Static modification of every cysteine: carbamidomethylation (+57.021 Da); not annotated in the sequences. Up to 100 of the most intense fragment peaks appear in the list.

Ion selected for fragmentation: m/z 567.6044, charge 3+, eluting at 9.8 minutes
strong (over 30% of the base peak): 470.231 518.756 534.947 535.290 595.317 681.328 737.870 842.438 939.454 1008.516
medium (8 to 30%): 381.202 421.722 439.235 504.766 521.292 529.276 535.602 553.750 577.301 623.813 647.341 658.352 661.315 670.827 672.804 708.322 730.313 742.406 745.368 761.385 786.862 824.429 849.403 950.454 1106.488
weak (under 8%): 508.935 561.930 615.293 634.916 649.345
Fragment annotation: 521.292 = y5; 658.352 = y6 +H; 842.438 = y8 +PS; 421.722 = y8^2; 1106.488 = y10 +PS[Phospho]; 553.750 = y10^2; 672.804 = y12^2 +TH; 730.313 = y13^2 +D; 786.862 = y14^2 +I; 595.317 = b5; 824.429 = y8-18; 1008.516 = y10-98; 504.766 = y10-98^2; 623.813 = y12-98^2; 681.328 = y13-98^2; 737.870 = y14-98^2; 577.301 = b5-18; 761.385 = b7-98; 381.202 = b7-98^2; 534.947 = p-98^3; 561.930 = p-17^3
First choice: KIDTHPS[Phospho]PSHSSTVK
Match probability: 99%
Modifications: phosphorylation on S7
Chemical formula: C69H114N21O27P
Error: -1.0 ppm
Explained intensity: 53%
Protein: THO complex subunit 2 (THOC2, Q8NI27)
Location: 1411-1425
Species: Homo sapiens
Neutral mass: 1699.791 Da

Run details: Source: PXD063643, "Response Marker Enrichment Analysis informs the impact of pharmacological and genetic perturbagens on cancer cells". Source species: Homo sapiens. The digesting enzyme was trypsin. Acquisition instrument: Q Exactive.